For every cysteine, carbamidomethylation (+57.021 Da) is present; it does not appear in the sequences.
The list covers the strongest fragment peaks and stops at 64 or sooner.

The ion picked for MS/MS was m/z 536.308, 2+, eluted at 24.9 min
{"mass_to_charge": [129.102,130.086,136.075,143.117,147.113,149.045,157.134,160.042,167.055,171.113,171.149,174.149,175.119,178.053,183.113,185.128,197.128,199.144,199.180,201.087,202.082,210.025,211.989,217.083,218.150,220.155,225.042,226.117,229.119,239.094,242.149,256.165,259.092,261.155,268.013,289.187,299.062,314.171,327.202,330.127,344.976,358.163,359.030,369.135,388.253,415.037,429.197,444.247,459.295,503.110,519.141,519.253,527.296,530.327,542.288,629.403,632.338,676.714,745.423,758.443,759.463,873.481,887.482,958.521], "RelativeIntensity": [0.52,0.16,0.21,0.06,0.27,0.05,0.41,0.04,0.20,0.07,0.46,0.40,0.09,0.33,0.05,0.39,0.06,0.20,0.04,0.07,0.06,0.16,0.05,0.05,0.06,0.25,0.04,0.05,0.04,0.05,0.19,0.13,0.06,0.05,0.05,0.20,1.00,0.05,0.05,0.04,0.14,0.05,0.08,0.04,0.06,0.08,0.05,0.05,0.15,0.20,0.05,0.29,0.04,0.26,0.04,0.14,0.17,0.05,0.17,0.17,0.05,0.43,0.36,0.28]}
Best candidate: IAEEVAAVAAK [99%]
Modified residues: none
Explained intensity: 39%
Bond coverage: 10 of 10
Taxon: Dictyostelium discoideum
Observed mass: 1070.601 Da
Residues the ladder does not order: none
Peaks accounted for:
ion	m/z
y1-H2O	129.102
y1-NH3	130.086
y1	147.113
a2	157.134
b2	185.128
y2	218.150
internal VAA	242.149
y3	289.187
b3	314.171
internal EEV	358.163
y4	388.253
internal AEEV	429.197
y9++	444.247
y5	459.295
p-H2O++	527.296
y6	530.327
b5	542.288
y7	629.403
y8	758.443
y9	887.482
y10	958.521

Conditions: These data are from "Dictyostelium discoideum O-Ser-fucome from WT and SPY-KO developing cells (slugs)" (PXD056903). The origin of the sample is Dictyostelium discoideum. Proteolysis was carried out with trypsin. Peptides were fragmented with HCD and the spectra were recorded on Q Exactive Plus.